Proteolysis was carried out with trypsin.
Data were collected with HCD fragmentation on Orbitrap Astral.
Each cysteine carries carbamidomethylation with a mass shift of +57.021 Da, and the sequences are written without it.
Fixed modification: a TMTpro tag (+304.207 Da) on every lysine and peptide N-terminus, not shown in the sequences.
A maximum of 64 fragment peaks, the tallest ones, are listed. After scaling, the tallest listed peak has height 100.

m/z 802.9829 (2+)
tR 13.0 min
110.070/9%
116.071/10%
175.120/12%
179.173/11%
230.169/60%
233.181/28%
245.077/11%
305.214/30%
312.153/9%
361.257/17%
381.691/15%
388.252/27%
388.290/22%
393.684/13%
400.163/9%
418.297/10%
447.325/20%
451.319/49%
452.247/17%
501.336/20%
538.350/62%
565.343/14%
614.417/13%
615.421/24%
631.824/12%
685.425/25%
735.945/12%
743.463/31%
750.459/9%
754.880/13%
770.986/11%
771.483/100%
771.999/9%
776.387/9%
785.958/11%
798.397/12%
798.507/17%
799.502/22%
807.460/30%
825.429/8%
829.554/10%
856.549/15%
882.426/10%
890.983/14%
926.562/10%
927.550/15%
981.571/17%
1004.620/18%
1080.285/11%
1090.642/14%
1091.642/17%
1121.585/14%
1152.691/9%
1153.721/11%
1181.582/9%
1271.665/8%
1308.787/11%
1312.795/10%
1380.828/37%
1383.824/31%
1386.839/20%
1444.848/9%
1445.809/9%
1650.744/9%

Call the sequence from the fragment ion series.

Given a precursor m/z of 802.9829 and a charge of 2+, the neutral mass equals 1603.951 Da.

The y ions, taken from the C-terminus, build up from water plus a proton (19.018):
y1 451.319: +432.301 = K(+304.21)
y2 538.350: +87.031 = S
y3 685.425: +147.075 = F
y4 798.507: +113.082 = L/I
y5 927.550: +129.043 = E
y7 1153.721: +226.171 = tentatively L/I + L/I
Mass difference, last y ion to MH+: 451.24 = M(+15.99) with the terminal +304.21

b series, N-terminal residue first, counted from a proton (1.007):
b1 452.247: +451.240 = M(+15.99) with the terminal +304.21
b2 565.343: +113.096 = L/I
b4 807.460: +242.117 = a gap (could be E + L/I, or N + Q, in either order)

Across the two ladders, b 565.343 to the complement of y 927.550: 113.07 = L/I

Result: M[+15.9949]ILELFSK, 1603.950 Da (calculated). Caveat: nothing in these steps tells L from I.

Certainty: firm
Peak annotations: 451.32 is y1 | 538.35 is y2 | 685.43 is y3 | 798.51 is y4 | 927.55 is y5 | 1153.72 is y7 | 452.25 is b1 | 565.34 is b2 | 807.46 is b4 | 501.34 is b2-64 | 614.42 is b3-64 | 743.46 is b4-64 | 856.55 is b5-64 | 770.99 is p-64^2+ | 305.21 is whole tag